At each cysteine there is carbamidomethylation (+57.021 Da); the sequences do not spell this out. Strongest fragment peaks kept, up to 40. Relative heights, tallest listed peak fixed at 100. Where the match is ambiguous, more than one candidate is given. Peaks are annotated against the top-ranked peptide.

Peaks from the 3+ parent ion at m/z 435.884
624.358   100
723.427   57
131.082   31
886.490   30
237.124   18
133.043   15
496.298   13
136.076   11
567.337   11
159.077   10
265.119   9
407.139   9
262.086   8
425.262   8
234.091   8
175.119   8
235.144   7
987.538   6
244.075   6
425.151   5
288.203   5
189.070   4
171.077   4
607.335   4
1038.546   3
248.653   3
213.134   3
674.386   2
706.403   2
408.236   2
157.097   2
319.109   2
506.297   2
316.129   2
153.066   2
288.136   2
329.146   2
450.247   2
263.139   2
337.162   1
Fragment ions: y1 (175.119) | y2 (288.203) | y3 (425.262) | y3 2+ (213.134) | y4 (496.298) | y4 2+ (248.653) | y5 (567.337) | y6 (624.358) | y7 (723.427) | y8 (886.490) | y9 (987.538) | b2 (159.077) | b3 (319.109) | y3-NH3 (408.236) | y6-NH3 (607.335) | y7-NH3 (706.403) | a2 (131.082) | internal VG (157.097) | internal CT-CO (234.091) | internal YV-CO (235.144) | internal TY-CO (237.124) | internal CT-H2O (244.075) | internal CT (262.086) | internal YV (263.139) | internal TY (265.119) | internal GAAH (337.162) | internal CTY-H2O (407.139) | internal CTY (425.151) | imm. C(cam) (133.043) | imm. Y (136.076)
Candidate: SACTYVGAAHLR
P(correct): 99%
Molecular formula: C55H88N18O17S | Calculated mass: 1304.6296 Da | Explained intensity: 94% | Order not shown by the fragments: S1-A2

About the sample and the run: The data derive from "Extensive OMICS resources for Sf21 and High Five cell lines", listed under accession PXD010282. Species in the dataset: Spodoptera frugiperda and Trichoplusia ni. Recorded for this sample: strain: High Five; material: cells; extract: tryptic peptides, high pH reversed-phase prefractionated; method: MaxQuant Andromeda peak list, HCD FTMS. The peptides result from digestion with trypsin. Where isotope peaks gave a fragment's charge, it was converted to its singly charged m/z.